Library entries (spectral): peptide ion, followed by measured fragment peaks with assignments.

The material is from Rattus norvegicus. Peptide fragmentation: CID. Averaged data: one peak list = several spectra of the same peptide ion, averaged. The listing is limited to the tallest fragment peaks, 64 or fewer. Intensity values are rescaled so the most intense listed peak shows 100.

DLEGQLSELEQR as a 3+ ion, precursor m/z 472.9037
201.133 100
229.133 36
297.133 29
303.167 49 y2
315.133 24 internal-EGQ
358.167 25 b3
397.200 20
415.200 30 y3-17
432.233 68 y3
543.233 30 b5
545.300 81 y4
588.333 29
594.800 20 y10^2+
639.300 13 b6-17
656.333 49 b6
674.333 68 y5
725.333 14 b7-18
743.367 25 b7
761.367 64 y6
854.400 15 b8-18
856.433 13 y7-18
872.400 16 b8
874.467 22 y7
ID confidence: 99%

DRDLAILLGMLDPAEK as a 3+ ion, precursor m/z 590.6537
169.100 10 internal-PA
213.100 9
255.100 23 b2-17
258.133 15
272.167 16
276.167 16
284.133 7
298.133 19
302.167 8
370.133 22 b3-17
387.167 24 b3
399.233 14 b7^2+
428.267 12
444.233 85 y4
455.233 13
455.767 18 b8^2+
484.300 8 b9^2+
487.267 11 y9^2+
500.233 18 b4
543.300 24
549.800 12 b10^2+
559.267 36 y5
571.300 50 b5
656.367 42 a6
672.367 34 y6
684.367 100 b6
714.300 8
769.467 26 a7
797.433 83 b7
803.400 19 y7
860.433 98 y8
861.467 22
910.567 10 b8
967.567 32 b9
973.500 24 y9
1098.600 11 b10
ID confidence: 99%

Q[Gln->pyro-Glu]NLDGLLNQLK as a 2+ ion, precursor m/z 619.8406
187.133 23
215.133 32
286.133 22
339.167 24 b3
454.200 22 b4
502.300 60 y4
511.233 50 b5
615.400 100 y5
624.300 31 b6
728.467 23 y6
785.500 36 y7
800.400 33
887.433 39
900.500 28 y8
1017.500 17
1129.567 22
ID confidence: 99%

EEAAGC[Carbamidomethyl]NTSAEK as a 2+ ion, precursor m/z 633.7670
129.100 16
167.067 17
195.067 16
216.100 17 internal-NT
231.100 34 a2
241.067 32
259.100 38 b2
289.100 12 internal-AGC[Carbamidomethyl]
312.133 55 b3-18
330.133 19 b3
347.200 15 y3
355.167 17
383.167 26 b4-18
434.233 20 y4
440.167 15 b5-18
486.200 9
504.733 17 y10^2+
535.267 34 y5
556.167 11
573.233 13
615.767 26
624.767 24 precursor-18^2+
649.300 36 y6
809.333 31 y7
848.333 19 y8-18
866.367 100 y8
937.433 30 y9
1008.433 51 y10
ID confidence: 99%

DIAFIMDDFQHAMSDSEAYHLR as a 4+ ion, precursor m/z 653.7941
110.067 34
120.067 60
201.133 100 a2
229.100 68
233.167 26
300.167 50 b3
332.200 18 internal-IAF
362.100 30 internal-MDD
372.200 13
425.267 21 y3
447.233 31 b4
588.333 22 y4
659.367 27 y5
684.967 27 y17^3+
722.633 38 y18^3+
723.000 27
771.667 29 y19^3+
795.367 43 y20^3+
875.433 27 y7
961.400 29 y16^2+
1026.933 50 y17^2+
1077.500 31 y9
1208.567 34 y10
1279.567 31 y11
1416.667 24 y12
1417.633 16
ID confidence: 99%